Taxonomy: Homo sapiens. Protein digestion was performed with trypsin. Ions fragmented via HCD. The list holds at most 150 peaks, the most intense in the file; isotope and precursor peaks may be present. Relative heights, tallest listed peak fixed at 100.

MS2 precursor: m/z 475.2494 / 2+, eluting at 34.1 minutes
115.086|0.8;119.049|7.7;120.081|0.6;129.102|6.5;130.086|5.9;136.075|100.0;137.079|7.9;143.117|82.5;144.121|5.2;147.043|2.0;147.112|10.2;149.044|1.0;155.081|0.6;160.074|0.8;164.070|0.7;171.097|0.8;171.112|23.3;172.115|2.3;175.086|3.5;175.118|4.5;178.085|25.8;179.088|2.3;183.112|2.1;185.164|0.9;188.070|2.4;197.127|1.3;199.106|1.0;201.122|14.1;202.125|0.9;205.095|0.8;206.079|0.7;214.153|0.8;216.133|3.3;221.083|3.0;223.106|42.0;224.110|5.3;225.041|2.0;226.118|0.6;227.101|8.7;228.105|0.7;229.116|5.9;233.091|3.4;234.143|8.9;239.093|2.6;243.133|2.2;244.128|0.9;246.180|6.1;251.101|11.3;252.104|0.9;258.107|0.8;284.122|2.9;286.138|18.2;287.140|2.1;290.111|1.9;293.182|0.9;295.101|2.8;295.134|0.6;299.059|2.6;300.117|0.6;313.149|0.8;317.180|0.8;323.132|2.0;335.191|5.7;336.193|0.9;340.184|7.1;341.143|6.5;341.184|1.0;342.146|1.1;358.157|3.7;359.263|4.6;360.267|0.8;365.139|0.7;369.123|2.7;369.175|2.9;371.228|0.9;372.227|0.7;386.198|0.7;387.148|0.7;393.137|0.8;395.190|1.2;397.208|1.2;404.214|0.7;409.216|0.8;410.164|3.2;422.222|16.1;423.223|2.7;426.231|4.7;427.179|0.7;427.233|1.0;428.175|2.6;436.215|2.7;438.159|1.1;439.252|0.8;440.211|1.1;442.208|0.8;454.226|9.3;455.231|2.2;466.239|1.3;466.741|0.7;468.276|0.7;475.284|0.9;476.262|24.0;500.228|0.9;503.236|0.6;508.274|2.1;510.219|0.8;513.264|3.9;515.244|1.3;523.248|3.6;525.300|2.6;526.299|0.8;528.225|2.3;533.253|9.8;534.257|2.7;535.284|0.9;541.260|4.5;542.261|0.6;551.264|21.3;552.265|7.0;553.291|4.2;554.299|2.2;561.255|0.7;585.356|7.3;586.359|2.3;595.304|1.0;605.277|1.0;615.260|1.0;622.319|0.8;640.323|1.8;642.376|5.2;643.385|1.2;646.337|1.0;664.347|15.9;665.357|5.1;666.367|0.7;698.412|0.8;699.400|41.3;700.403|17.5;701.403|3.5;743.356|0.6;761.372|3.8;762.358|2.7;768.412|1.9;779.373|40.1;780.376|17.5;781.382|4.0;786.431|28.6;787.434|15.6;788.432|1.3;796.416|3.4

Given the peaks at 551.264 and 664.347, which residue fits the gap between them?
For a gap of 113.083, the match is leucine or isoleucine (L/I), with residue mass 113.084.

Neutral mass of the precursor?
Computed: 948.484 Da. Method: (m/z − 1.00728) × 2.

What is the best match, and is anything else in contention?
- GLDIESTSK (prob. 0.90)

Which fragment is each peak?
129.102	y1-H2O
130.086	y1-NH3
143.117	a2
144.121	a2 13C
147.112	y1
171.112	b2
172.115	b2 13C
216.133	y2-H2O
234.143	y2
286.138	b3
287.140	b3 13C
317.180	y3-H2O
335.191	y3
336.193	y3 13C
358.157	int(DIE)
404.214	y4-H2O
422.222	y4
423.223	y4 13C
466.239	parent-H2O 2+
466.741	parent-H2O 2+ 13C
533.253	y5-H2O
534.257	y5-H2O 13C
551.264	y5
552.265	y5 13C
646.337	y6-H2O
664.347	y6
665.357	y6 13C
779.373	y7
780.376	y7 13C
781.382	y7 13C2

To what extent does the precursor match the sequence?
The mass error is +8.3 ppm, as the calculated m/z is 475.2455.